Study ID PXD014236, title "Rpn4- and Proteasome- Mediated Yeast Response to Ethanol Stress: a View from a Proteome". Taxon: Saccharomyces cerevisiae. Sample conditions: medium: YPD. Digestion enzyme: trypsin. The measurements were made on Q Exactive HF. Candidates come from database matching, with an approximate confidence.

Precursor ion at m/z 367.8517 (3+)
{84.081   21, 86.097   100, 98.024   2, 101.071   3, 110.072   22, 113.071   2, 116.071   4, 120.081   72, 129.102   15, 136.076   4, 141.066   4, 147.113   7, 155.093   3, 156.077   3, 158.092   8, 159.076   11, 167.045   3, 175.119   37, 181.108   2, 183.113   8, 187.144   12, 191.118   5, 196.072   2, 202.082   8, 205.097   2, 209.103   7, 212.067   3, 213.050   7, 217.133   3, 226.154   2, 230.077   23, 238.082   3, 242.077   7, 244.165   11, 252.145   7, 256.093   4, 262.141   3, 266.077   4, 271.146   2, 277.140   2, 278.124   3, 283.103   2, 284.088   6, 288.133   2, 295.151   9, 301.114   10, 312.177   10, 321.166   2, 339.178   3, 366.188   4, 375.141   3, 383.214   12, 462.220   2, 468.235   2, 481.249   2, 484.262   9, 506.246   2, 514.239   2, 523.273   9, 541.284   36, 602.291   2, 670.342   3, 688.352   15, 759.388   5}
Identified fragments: 175.119 y_1+, 312.177 y_2+, 383.214 y_3+, 484.262 y_4+, 541.284 y_5+, 271.146 y_5++, 688.352 y_6+, 759.388 y_7+, 158.092 y_1-NH3+, 295.151 y_2-NH3+, 366.188 y_3-NH3+, 523.273 y_5-H2O+, 262.141 y_5-H2O++, 670.342 y_6-H2O+, 141.066 internal GT-H2O, 159.076 internal GT, 181.108 internal AH-CO, 202.082 internal ND-CO, 205.097 internal FG, 209.103 internal AH, 230.077 internal ND, 301.114 internal NDA, 86.097 imm(L/I), 110.072 imm(H), 120.081 imm(F)
Peptide call: INDAFGTAHR [high, 99%]
Calculated monoisotopic mass: 1100.5363 Da
Mass error: -2.8 ppm
Backbone bonds with an ion: 7 of 9
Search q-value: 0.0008
Measured neutral mass: 1100.533 Da
Cleavage: one end was not made by the enzyme